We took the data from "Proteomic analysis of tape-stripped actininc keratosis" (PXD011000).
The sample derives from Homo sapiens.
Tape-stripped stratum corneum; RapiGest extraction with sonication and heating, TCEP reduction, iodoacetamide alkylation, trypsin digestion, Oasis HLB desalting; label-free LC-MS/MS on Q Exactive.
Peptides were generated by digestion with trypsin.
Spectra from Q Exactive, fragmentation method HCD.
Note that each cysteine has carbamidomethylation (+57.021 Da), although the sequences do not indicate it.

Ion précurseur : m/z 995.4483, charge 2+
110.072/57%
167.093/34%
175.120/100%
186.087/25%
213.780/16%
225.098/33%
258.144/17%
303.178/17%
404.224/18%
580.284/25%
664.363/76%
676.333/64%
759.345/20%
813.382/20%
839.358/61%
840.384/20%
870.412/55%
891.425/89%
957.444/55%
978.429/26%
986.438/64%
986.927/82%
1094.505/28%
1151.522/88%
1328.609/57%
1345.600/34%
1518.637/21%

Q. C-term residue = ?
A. That is arginine (R).

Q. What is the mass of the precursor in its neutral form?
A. By the relation M = (m/z − 1.00728) × 2, M is 1988.882 Da.

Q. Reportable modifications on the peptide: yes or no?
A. Nope.

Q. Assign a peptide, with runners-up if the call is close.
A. GQTGEATGHGHSGHGQSTQR, 99%

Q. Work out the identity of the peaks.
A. y1 +R (175.120), y2 +Q (303.178), y3 +T (404.224), y6 +GQS (676.333), y7 +H (813.382), y8 +G (870.412), y9 +S (957.444), y10 +H (1094.505), y11 +G (1151.522), y13 +GH (1345.600), y15²⁺ +AT (759.345), b2 +GQ (186.087), b9 (839.358), prec-H2O²⁺ (986.438), prec-NH3²⁺ (986.927), int(HS) (225.098), imm(H) (110.072)

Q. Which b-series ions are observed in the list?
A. b2 and b9.